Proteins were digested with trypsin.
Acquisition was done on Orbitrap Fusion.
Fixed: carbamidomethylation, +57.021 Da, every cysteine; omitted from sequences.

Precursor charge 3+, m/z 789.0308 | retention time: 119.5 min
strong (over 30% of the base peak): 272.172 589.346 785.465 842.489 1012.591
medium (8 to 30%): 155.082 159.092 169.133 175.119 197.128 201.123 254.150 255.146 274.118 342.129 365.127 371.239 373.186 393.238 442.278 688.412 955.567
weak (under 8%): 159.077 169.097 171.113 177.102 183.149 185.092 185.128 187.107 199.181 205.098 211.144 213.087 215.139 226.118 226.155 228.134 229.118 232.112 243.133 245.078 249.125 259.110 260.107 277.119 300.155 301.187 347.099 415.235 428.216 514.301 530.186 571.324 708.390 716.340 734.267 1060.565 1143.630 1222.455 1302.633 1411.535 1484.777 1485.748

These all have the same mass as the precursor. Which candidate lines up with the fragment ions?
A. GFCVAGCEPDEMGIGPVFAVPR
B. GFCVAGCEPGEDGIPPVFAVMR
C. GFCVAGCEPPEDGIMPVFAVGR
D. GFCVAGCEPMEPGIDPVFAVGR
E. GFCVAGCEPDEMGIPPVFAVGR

A
For the b and y ions, the match counts are 16 for A, 4 for B, 4 for C, 4 for D and 9 for E.

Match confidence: 0.99
Identified fragments: 155.08 = int. GP, 169.13 = int. PV-CO, 171.11 = int. VA, 175.12 = y1, 177.10 = a2, 185.09 = int. PD-CO, 197.13 = int. PV, 205.10 = b2, 213.09 = int. PD, 228.13 = int. VAG, 232.11 = int. CV-CO, 245.08 = int. DE, 254.15 = int. GPV, 255.15 = y2-NH3, 260.11 = int. CV, 272.17 = y2, 342.13 = int. EPD, 347.10 = int. GCE, 365.13 = b3, 371.24 = y3, 393.24 = y7++, 415.24 = int. PVFA, 442.28 = y4, 514.30 = int. PVFAV, 589.35 = y5, 688.41 = y6, 734.27 = b7-H2O, 785.47 = y7, 842.49 = y8, 955.57 = y9, 1012.59 = y10, 1143.63 = y11, 1222.46 = b11, 1484.78 = y14